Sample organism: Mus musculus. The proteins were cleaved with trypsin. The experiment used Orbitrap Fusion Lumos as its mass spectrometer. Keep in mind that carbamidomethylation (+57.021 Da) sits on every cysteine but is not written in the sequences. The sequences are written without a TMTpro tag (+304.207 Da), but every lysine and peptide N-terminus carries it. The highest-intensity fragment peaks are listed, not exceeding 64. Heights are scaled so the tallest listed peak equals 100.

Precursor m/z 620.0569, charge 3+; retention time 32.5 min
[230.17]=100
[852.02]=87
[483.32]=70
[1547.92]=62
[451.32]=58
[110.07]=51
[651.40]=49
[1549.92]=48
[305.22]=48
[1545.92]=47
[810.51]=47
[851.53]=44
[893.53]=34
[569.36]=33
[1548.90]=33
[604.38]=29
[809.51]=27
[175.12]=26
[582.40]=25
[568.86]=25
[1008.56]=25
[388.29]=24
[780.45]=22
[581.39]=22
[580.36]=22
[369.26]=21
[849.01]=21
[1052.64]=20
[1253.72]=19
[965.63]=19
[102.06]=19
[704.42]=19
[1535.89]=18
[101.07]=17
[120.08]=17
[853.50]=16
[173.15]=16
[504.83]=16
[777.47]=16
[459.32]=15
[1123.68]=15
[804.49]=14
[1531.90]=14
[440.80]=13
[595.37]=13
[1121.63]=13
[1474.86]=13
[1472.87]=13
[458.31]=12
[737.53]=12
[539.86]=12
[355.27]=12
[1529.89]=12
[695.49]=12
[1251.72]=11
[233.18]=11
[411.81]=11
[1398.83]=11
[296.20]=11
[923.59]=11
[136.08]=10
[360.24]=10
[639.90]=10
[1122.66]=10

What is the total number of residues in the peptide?
It contains 8 residues.

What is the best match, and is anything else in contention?
KIDLEAEK (confidence 0.99)

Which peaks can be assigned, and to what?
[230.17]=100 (unknown)
[852.02]=87 (unknown)
[483.32]=70 (b3(2+))
[1547.92]=62 (unknown)
[451.32]=58 (y1)
[110.07]=51 (unknown)
[651.40]=49 (y3)
[1549.92]=48 (unknown)
[305.22]=48 (cleaved tag)
[1545.92]=47 (unknown)
[810.51]=47 (unknown)
[851.53]=44 (unknown)
[893.53]=34 (y5)
[569.36]=33 (unknown)
[1548.90]=33 (unknown)
[604.38]=29 (b5(2+))
[809.51]=27 (unknown)
[175.12]=26 (unknown)
[582.40]=25 (unknown)
[568.86]=25 (unknown)
[1008.56]=25 (y6)
[388.29]=24 (unknown)
[780.45]=22 (y4)
[581.39]=22 (unknown)
[580.36]=22 (y2)
[369.26]=21 (b1(2+))
[849.01]=21 (unknown)
[1052.64]=20 (unknown)
[1253.72]=19 (unknown)
[965.63]=19 (b3)
[102.06]=19 (immonium E)
[704.42]=19 (b7(2+))
[1535.89]=18 (unknown)
[101.07]=17 (unknown)
[120.08]=17 (unknown)
[853.50]=16 (unknown)
[173.15]=16 (unknown)
[504.83]=16 (unknown)
[777.47]=16 (unknown)
[459.32]=15 (unknown)
[1123.68]=15 (unknown)
[804.49]=14 (unknown)
[1531.90]=14 (unknown)
[440.80]=13 (unknown)
[595.37]=13 (b5-H2O(2+))
[1121.63]=13 (y7)
[1474.86]=13 (unknown)
[1472.87]=13 (unknown)
[458.31]=12 (unknown)
[737.53]=12 (b1)
[539.86]=12 (b4(2+))
[355.27]=12 (unknown)
[1529.89]=12 (unknown)
[695.49]=12 (unknown)
[1251.72]=11 (unknown)
[233.18]=11 (unknown)
[411.81]=11 (unknown)
[1398.83]=11 (unknown)
[296.20]=11 (unknown)
[923.59]=11 (unknown)
[136.08]=10 (unknown)
[360.24]=10 (unknown)
[639.90]=10 (b6(2+))
[1122.66]=10 (unknown)